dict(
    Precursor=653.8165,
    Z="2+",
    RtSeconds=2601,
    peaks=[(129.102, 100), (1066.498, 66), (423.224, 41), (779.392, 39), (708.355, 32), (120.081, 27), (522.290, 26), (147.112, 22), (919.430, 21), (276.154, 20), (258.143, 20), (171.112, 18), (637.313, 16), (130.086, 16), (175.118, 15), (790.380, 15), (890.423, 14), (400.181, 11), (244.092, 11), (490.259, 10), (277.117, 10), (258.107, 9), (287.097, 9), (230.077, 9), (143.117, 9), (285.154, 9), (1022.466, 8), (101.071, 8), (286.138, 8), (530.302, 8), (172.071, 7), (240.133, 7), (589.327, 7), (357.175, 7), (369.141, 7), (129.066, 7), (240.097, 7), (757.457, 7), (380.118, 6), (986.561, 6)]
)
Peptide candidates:
1. LGNDQAADVFEK - 99%
Elemental formula: C56H87N15O21 | Bonds covered: 10 of 11 | Source protein: Dipeptidase (HMPREF9195_00559, A0AA87NTU3) | Order taken from the database: L1-G2
Fragment assignments: [(147.112, "y1"), (276.154, "y2"), (423.224, "y3"), (522.290, "y4"), (637.313, "y5"), (708.355, "y6"), (779.392, "y7"), (1022.466, "y9"), (171.112, "b2"), (285.154, "b3"), (400.181, "b4"), (129.102, "y1-18"), (130.086, "y1-17"), (258.143, "y2-18"), (890.423, "y8-17"), (143.117, "a2"), (172.071, "int GN"), (230.077, "int ND"), (244.092, "int DQ"), (258.107, "int AAD"), (277.117, "int FE"), (286.138, "int ADV"), (287.097, "int GND"), (357.175, "int AADV"), (101.071, "immonium Q"), (120.081, "immonium F")]
Probably mixed in: IKFEMEQNLR, 2+, precursor 654.34. Ions: y1 175.118, y4 530.302, y6 790.380, y7 919.430, y8 1066.498

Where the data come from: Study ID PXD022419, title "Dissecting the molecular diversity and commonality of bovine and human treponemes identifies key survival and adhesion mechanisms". The sample: material: cell pellet. Cleaved with trypsin. MS/MS acquired on Q Exactive.